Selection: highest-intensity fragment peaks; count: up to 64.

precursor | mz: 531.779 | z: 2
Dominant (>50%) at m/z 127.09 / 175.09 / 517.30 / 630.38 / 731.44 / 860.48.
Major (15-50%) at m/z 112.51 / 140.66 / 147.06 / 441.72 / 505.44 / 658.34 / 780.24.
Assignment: AMETLGAEIK
Certainty: 0.90
Formula: C45H79N11O16S
Calculated mass: 1061.5427 Da
Taxon: Eubacterium maltosivorans
Neutral mass: 1061.543 Da
Explained peaks: 517.30 = y5; 630.38 = y6; 731.44 = y7; 860.48 = y8; 175.09 = a2

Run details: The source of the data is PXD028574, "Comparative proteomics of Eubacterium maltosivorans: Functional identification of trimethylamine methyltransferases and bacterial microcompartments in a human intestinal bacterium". Species of origin: Eubacterium maltosivorans. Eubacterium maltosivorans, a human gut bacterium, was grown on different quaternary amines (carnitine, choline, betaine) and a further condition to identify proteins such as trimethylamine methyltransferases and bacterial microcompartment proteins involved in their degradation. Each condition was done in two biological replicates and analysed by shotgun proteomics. Sample conditions: material: cells; medium: basal medium with 2.5 g/L peptone and 2.5 g/L yeast extract; treatment: carnitine; dose: 20 mM; time: late exponential phase. Protein cleavage by trypsin. MS instrument: Orbitrap Exploris 480 | fragmentation: HCD.